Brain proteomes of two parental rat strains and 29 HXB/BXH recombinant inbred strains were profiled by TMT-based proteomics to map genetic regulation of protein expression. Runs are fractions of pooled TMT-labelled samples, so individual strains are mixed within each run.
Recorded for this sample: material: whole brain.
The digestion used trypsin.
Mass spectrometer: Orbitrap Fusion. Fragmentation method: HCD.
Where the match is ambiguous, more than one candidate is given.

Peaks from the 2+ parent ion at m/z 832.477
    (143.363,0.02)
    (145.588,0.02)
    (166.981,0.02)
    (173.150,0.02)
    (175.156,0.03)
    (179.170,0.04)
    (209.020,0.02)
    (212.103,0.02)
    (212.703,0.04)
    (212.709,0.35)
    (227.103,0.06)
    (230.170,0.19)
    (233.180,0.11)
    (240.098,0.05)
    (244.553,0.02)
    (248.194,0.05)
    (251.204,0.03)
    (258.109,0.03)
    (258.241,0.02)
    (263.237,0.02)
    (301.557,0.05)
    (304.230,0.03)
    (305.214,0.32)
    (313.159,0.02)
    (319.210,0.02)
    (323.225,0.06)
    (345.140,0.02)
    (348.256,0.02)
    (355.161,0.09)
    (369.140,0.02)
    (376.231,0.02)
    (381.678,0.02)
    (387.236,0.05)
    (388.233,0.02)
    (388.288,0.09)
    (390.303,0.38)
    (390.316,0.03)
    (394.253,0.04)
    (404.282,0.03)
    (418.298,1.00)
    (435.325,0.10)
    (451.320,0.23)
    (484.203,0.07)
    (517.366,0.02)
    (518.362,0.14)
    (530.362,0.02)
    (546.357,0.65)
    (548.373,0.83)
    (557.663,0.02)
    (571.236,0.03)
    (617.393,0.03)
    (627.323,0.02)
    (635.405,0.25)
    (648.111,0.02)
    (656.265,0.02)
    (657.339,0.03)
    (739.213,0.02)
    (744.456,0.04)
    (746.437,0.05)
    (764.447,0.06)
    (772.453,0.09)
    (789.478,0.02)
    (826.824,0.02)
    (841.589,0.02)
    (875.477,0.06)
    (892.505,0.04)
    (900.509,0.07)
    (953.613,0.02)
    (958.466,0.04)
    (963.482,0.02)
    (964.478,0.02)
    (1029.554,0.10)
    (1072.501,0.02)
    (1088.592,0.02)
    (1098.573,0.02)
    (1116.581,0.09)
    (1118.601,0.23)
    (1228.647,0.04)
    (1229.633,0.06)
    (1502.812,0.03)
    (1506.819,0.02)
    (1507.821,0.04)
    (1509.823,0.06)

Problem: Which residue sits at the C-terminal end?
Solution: K, that is, lysine.

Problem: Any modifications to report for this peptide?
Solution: Yes, record a TMTpro tag on the N-terminus and a TMTpro tag on K9.

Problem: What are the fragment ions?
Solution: y1+ +K[+304.2071] 451.320 | y2+ +P 548.373 | y3+ +S 635.405 | y4+ +E 764.447 | y5+ +Q 892.505 | y7+ +PE 1118.601 | b1+ +[+304.2071]-L 418.298 | b2+ +Q 546.357 | b4+ +PE 772.453 | b5+ +Q 900.509 | b6+ +E 1029.554 | b7+ +S 1116.581 | y2-H2O+ 530.362 | y3-H2O+ 617.393 | y4-H2O+ 746.437 | y5-NH3+ 875.477 | y8-H2O+ 1228.647 | y8-NH3+ 1229.633 | b7-H2O+ 1098.573 | a1+ 390.303 | a2+ 518.362 | a4+ 744.456 | a7+ 1088.592 | internal PE 227.103 | internal EQ-H2O 240.098 | internal EQ 258.109 | internal QES 345.140 | internal QPE 355.161 | internal PEQE 484.203 | internal PEQES 571.236 | whole tag 305.214

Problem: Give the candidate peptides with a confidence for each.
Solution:
1. [+304.2071]-LQPEQESPK[+304.2071] 99%

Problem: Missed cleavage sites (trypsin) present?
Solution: Count: 0.

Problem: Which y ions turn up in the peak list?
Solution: y1, y2, y3, y4, y5 and y7.